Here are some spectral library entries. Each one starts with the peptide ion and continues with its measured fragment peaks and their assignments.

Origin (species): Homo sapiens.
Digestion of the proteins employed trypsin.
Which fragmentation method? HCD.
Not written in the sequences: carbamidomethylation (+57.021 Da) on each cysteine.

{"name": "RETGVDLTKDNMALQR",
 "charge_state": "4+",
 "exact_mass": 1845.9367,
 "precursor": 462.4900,
 "ions": [[101.072, 122, "imm. Q"], [102.056, 211, "imm. E"], [104.053, 331, "imm. M"], [110.072, 125], [120.081, 799], [129.103, 999], [130.087, 76], [133.043, 320], [136.076, 461], [147.113, 161], [157.134, 107], [158.093, 78, "y1-NH3"], [159.113, 499], [173.129, 187], [175.119, 595, "y1"], [183.113, 410], [185.129, 78], [187.108, 197], [187.144, 199], [191.118, 85], [197.129, 86], [200.140, 98], [201.124, 554], [211.108, 91], [219.113, 78], [229.118, 149], [230.150, 99], [240.135, 82], [244.166, 87], [286.152, 117, "b2"], [303.178, 287, "y2"], [331.221, 93], [345.224, 77], [359.029, 204], [360.693, 171], [396.212, 210], [404.710, 78], [416.262, 726, "y3"], [429.090, 139], [444.221, 715, "b4"], [469.745, 149], [487.299, 442, "y4"], [488.257, 115, "y8++"], [498.257, 656], [508.266, 77], [515.294, 173, "a5"], [517.275, 126], [538.781, 167, "y9++"], [543.289, 189, "b5"], [569.761, 83], [578.272, 567], [589.313, 84], [598.293, 109], [598.795, 253], [603.312, 284], [615.310, 291, "b11++"], [652.836, 218, "y11++"], [658.316, 296, "b6"], [703.351, 88], [732.381, 108, "y6"], [736.382, 368], [771.399, 94, "b7"], [847.411, 253, "y7"], [872.447, 122, "b8"]]}
ID confidence: near certain, 99%

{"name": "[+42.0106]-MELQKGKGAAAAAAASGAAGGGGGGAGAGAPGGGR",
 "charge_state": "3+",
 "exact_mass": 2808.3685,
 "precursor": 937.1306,
 "ions": [[129.102, 61], [143.082, 41, "int. AA"], [146.064, 59, "a1"], [174.058, 300, "b1"], [214.119, 43, "int. AAA"], [224.160, 55], [240.134, 41], [242.150, 47, "int. LQ"], [303.101, 591, "b2"], [346.184, 42, "y4"], [358.173, 44], [388.190, 43, "a3"], [416.186, 496, "b3"], [429.210, 47], [443.237, 986, "y5"], [466.990, 41], [514.275, 70, "y6"], [524.222, 49], [571.295, 344, "y7"], [592.283, 68, "y17++"], [642.328, 50, "y8"], [656.853, 48], [670.855, 61, "b14++"], [699.353, 329, "y9"], [706.371, 54, "b15++"], [719.377, 41], [726.427, 47], [743.383, 48], [756.859, 44], [770.394, 141, "y10"], [800.417, 72], [813.917, 132, "b18++"], [827.411, 175, "y11"], [858.788, 42], [884.434, 194, "y12"], [902.436, 62], [906.454, 50, "b21++"], [915.811, 50], [917.452, 44], [929.443, 57], [931.126, 195, "prec-H2O+++"], [941.452, 176, "y13"], [998.475, 310, "y14"], [1055.500, 403, "y15"], [1083.588, 67], [1112.519, 999, "y16"], [1120.530, 57], [1127.590, 71, "b11"], [1153.019, 48], [1183.558, 495, "y17"], [1184.075, 61, "b30++"], [1185.557, 56], [1254.595, 76, "y18"], [1255.589, 79, "y18 M+1"], [1261.625, 49], [1269.652, 47, "b13"], [1311.616, 348, "y19"], [1340.704, 61, "b14"], [1341.683, 68], [1398.652, 237, "y20"], [1411.736, 42, "b15"], [1412.727, 60, "b15 M+1"], [1469.679, 186, "y21"], [1759.288, 44]]}
ID confidence: near certain, 99%

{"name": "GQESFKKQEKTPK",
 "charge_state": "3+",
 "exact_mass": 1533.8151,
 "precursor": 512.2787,
 "ions": [[101.072, 33, "imm. Q"], [101.108, 33, "imm. K"], [102.055, 61, "imm. E"], [120.081, 97, "imm. F"], [129.066, 284], [129.102, 934, "y1-H2O"], [130.087, 83, "y1-NH3"], [136.076, 82], [141.066, 150], [147.113, 165, "y1"], [152.034, 148], [158.093, 75, "a2"], [169.061, 616, "b2-NH3"], [175.119, 43], [186.087, 794, "b2"], [199.108, 37, "int. TP"], [226.155, 184, "y2-H2O"], [240.135, 36], [241.082, 56], [244.166, 547, "y2"], [270.108, 53], [276.170, 55, "int. FK"], [298.104, 98, "b3-NH3"], [315.131, 62, "b3"], [327.204, 40, "y3-H2O"], [345.213, 108, "y3"], [429.758, 45, "y7++"], [444.919, 35], [473.309, 51, "y4"], [481.265, 34], [481.594, 176], [487.272, 79], [487.598, 393], [488.924, 32], [489.252, 47], [493.804, 89, "y8++"], [494.596, 89], [494.927, 162], [500.601, 266], [506.279, 64, "prec-H2O+++"], [506.606, 387, "prec-NH3+++"], [558.335, 40, "y9-H2O++"], [567.338, 125, "y9++"], [601.850, 116, "y10-H2O++"], [602.355, 140, "y5"], [610.854, 588, "y10++"], [644.335, 54], [646.336, 44, "b11++"], [653.364, 42], [657.366, 61], [657.869, 73], [666.370, 480, "y11-H2O++"], [675.376, 999, "y11++"], [721.888, 34], [722.389, 35], [730.411, 98, "y6"], [730.892, 91, "y12-NH3++"], [731.393, 110, "y12-NH3++ M+1"], [748.400, 47], [858.504, 103, "y7"], [877.445, 43], [1070.563, 55], [1088.574, 35], [1106.585, 67]]}
ID confidence: near certain, 99%

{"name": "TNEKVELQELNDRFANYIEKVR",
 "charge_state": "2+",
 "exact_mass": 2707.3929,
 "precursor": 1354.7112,
 "ions": [[129.102, 22], [175.119, 228, "y1"], [216.098, 22, "b2"], [240.134, 25], [345.141, 22, "b3"], [380.143, 21], [402.281, 169, "y3"], [572.302, 57, "b5"], [701.349, 30, "b6"], [807.466, 29, "y6"], [814.434, 22, "b7"], [819.938, 22], [898.462, 25], [903.475, 133], [903.807, 218], [904.137, 182], [921.504, 21, "y7"], [942.496, 28, "b8"], [1004.533, 164, "y16++"], [1069.046, 59, "y17++"], [1071.532, 36, "b9"], [1086.568, 23], [1087.592, 27], [1097.080, 23], [1097.596, 31], [1118.567, 42], [1119.088, 39], [1131.080, 23], [1135.610, 38], [1136.097, 47], [1136.546, 27], [1138.120, 31], [1139.622, 60, "y9"], [1174.592, 21], [1182.635, 118, "y19++"], [1184.164, 31], [1247.171, 38, "y20++"], [1267.667, 27, "b21++"], [1268.150, 51], [1276.653, 49], [1278.696, 34, "y10-NH3"], [1279.675, 23], [1295.721, 312, "y10"], [1298.670, 65, "b11"], [1305.161, 22], [1315.652, 22], [1316.122, 26], [1316.675, 31], [1318.677, 22], [1324.179, 39], [1324.689, 96], [1332.697, 202], [1337.189, 42], [1337.674, 98], [1345.711, 266, "prec-H2O++"], [1346.177, 999, "prec-NH3++"], [1413.680, 233, "b12"], [1637.868, 35, "y13"], [1790.886, 138], [1800.906, 44], [1801.883, 48], [2307.059, 24], [2308.101, 40], [2535.258, 28]]}
ID confidence: near certain, 99%